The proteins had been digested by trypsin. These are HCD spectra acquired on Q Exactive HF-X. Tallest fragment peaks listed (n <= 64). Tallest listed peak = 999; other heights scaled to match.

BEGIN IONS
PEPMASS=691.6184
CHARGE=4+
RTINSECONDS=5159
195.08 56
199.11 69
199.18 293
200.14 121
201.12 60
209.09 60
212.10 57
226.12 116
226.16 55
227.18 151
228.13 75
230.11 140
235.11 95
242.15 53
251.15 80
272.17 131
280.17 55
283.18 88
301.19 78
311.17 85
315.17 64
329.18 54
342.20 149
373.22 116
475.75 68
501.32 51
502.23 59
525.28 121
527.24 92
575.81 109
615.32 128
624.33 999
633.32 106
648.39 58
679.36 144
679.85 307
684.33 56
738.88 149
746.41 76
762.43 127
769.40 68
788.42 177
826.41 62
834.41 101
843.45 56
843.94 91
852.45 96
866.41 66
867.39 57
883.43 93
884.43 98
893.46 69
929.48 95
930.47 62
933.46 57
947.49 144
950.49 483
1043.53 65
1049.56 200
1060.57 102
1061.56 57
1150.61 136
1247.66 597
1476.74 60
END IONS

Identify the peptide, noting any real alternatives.
LLDFGSLSNLQVTQPTVGMNFKTPR
Assignment confidence: 99%

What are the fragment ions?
[(199.11, "internal PT"), (199.18, "a2"), (200.14, "internal NL-CO"), (201.12, "internal SL"), (212.10, "internal TQ-H2O"), (226.12, "internal QP"), (227.18, "b2"), (228.13, "internal NL"), (230.11, "internal TQ"), (242.15, "internal LQ"), (272.17, "y2"), (311.17, "internal QVT-H2O"), (315.17, "internal LSN"), (329.18, "internal QVT"), (342.20, "b3"), (373.22, "y3"), (475.75, "y8++"), (525.28, "y9++"), (575.81, "y10++"), (615.32, "b6-H2O"), (624.33, "y11++"), (633.32, "b6"), (679.36, "y12-H2O++"), (679.85, "y12-NH3++"), (738.88, "y13++"), (746.41, "b7"), (762.43, "y6"), (788.42, "y14++"), (843.45, "y15-H2O++"), (843.94, "y15-NH3++"), (852.45, "y15++"), (893.46, "y7"), (929.48, "b9-H2O"), (930.47, "b9-NH3"), (933.46, "y8-NH3"), (947.49, "b9"), (950.49, "y8"), (1049.56, "y9"), (1060.57, "b10"), (1150.61, "y10"), (1247.66, "y11")]

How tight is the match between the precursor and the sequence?
The m/z calculates to 691.6179, so the error is +0.7 ppm.

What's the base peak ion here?
Ion y11++ is the peak at m/z 624.33: the last 11 residues (PTVGMNFKTPR), charge 2+.

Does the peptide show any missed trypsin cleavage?
1 (after K22).

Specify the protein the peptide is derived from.
Small ribosomal subunit protein eS17 (Rps17, P63276), residues 108 to 132.